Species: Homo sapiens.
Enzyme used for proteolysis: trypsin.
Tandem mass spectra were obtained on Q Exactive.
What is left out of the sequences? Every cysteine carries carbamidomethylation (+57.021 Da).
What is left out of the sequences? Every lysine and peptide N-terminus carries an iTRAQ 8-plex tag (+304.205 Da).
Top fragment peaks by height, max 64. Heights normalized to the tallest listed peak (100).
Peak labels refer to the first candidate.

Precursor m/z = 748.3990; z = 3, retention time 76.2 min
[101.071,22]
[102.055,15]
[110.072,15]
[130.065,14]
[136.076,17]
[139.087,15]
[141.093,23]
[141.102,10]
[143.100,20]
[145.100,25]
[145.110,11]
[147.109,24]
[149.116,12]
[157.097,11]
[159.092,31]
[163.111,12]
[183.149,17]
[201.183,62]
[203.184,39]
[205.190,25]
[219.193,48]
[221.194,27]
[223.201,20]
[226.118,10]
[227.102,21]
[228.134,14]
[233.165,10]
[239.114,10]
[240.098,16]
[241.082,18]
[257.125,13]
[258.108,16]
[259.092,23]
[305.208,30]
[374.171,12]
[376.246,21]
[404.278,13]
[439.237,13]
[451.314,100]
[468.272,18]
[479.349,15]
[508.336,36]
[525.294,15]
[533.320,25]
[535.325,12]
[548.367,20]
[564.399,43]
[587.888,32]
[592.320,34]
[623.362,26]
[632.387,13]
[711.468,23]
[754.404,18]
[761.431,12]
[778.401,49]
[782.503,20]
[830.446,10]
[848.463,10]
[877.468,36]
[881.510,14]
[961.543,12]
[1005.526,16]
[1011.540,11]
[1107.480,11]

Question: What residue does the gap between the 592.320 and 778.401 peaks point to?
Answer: The two peaks differ by 186.081; this matches tryptophan (W), residue mass 186.079.

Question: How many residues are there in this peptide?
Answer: The peptide is 15 residues long.

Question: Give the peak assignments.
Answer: imm. Q (101.071) | imm. E (102.055) | imm. W (159.092) | tag ion (305.208) | b1+ (376.246) | y1+ (451.314) | y2+ (508.336) | b3+ (592.320) | y3+ (623.362) | y4+ (754.404) | b4+ (778.401) | b5+ (877.468) | b6+ (1005.526) | y7+ (1011.540)

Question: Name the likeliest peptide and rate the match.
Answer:
  ASEWVQQVSGLMDGK [near certain, 99%]

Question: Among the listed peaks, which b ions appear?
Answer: b1, b3, b4, b5 and b6.

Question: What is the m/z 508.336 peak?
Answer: Identity of m/z 508.336: y2+ - the last 2 residues (GK), charge 1+.